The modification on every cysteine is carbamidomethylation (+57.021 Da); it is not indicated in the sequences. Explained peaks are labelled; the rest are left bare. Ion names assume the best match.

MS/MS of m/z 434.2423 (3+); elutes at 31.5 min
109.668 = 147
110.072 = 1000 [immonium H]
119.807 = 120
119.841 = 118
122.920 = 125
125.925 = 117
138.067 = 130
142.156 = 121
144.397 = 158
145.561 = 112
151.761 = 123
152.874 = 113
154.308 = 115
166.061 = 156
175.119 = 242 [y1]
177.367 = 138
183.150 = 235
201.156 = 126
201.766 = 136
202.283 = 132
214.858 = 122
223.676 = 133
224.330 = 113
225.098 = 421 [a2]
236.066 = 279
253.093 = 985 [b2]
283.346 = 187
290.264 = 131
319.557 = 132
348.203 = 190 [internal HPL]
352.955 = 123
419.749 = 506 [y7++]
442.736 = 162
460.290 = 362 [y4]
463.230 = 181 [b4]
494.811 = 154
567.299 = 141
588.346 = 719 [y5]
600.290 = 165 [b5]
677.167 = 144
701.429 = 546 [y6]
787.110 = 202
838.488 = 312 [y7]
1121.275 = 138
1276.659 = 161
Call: DHPLHIQTLAR
Chance of being right: 0.99
Mods: none
Monoisotopic mass: 1299.7048 Da
Backbone bonds with an ion: 6 of 10
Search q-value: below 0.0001
Precursor neutral mass: 1299.705 Da
Order not shown by the fragments: D1-H2, P3-L4, T8-A10

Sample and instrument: In terms of species, the sample is from Dicentrarchus labrax. Conditions of this sample: material: liver; time: 85 days of feeding. Digestion: trypsin. Instrument: Q Exactive.